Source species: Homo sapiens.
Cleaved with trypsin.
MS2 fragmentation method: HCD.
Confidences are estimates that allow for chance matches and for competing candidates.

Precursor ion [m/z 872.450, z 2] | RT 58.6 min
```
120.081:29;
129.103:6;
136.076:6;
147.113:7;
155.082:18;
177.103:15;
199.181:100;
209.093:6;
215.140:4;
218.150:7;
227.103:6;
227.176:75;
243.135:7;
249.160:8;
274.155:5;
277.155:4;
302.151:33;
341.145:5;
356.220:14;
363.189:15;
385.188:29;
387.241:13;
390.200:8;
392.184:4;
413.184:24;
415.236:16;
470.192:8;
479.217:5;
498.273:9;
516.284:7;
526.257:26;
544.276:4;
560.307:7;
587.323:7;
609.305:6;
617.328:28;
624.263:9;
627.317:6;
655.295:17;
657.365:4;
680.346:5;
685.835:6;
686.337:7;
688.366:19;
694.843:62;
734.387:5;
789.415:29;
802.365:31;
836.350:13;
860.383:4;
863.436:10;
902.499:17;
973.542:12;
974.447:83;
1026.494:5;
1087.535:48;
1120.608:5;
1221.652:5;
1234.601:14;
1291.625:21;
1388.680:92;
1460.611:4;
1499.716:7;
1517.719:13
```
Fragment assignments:
| m/z | ion |
|---|---|
| 147.113 | y1 +K |
| 363.189 | y3 +SE |
| 526.257 | y4 +Y |
| 655.295 | y5 +E |
| 802.365 | y6 +F |
| 974.447 | y8 +TA |
| 1087.535 | y9 +L |
| 544.276 | y9^2 |
| 1234.601 | y10 +F |
| 1291.625 | y11 +G |
| 1388.680 | y12 +P |
| 694.843 | y12^2 |
| 1517.719 | y13 +E |
| 227.176 | b2 +LI |
| 356.220 | b3 +E |
| 657.365 | b6 +PGF |
| 129.103 | y1-H2O |
| 479.217 | y8-NH3^2 |
| 685.835 | y12-H2O^2 |
| 686.337 | y12-NH3^2 |
| 1499.716 | y13-H2O |
| 199.181 | a2 |
| 863.436 | parent-H2O^2 |
| 155.082 | PG internal |
| 209.093 | EP-H2O internal |
| 215.140 | LT internal |
| 227.103 | EP internal |
| 243.135 | IE internal |
| 302.151 | PGF internal |
| 415.236 | PGFL internal |
| 516.284 | PGFLT internal |
| 587.323 | PGFLTA internal |
| 120.081 | immonium F |
| 136.076 | immonium Y |
Best match: LIEPGFLTAFEYSEK (prob. 0.99)
Mods: none; Formula: C83H122N16O25; Calculated monoisotopic mass: 1742.8767 Da; Matched intensity: 72%; Bonds covered: 11 of 14; Organism: Homo sapiens